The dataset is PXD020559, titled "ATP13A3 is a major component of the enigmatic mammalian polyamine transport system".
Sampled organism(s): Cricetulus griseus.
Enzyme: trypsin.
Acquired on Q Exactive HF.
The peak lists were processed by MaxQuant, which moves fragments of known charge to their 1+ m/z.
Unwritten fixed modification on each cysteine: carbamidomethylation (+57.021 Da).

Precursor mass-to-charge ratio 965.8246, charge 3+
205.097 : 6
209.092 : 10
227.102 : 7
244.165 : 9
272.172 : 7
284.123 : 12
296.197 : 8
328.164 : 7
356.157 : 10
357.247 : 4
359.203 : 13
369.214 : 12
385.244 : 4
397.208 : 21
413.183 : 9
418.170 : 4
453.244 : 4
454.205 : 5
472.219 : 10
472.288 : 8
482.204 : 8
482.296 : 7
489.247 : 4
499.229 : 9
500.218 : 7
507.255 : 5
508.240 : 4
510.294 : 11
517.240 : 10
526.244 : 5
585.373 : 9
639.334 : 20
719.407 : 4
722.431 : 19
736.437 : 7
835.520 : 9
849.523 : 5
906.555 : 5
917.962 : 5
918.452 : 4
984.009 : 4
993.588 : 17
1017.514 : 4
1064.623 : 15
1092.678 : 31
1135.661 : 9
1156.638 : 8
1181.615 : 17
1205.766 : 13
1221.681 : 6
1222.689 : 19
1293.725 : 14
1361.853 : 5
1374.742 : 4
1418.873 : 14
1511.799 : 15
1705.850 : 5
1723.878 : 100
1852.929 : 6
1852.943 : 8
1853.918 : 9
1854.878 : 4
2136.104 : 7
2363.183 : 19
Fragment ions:
y12: 1511.799
y15: 1852.929
b21^2: 1181.615
y15-H2O^2: 917.962
y15-NH3^2: 918.452
b16-H2O: 1705.850
y15 13C: 1853.918
Top hit: ALEQQTLATSDEPPELQQLRIQCAR
Assignment confidence: 0.60
Observed mass: 2894.452 Da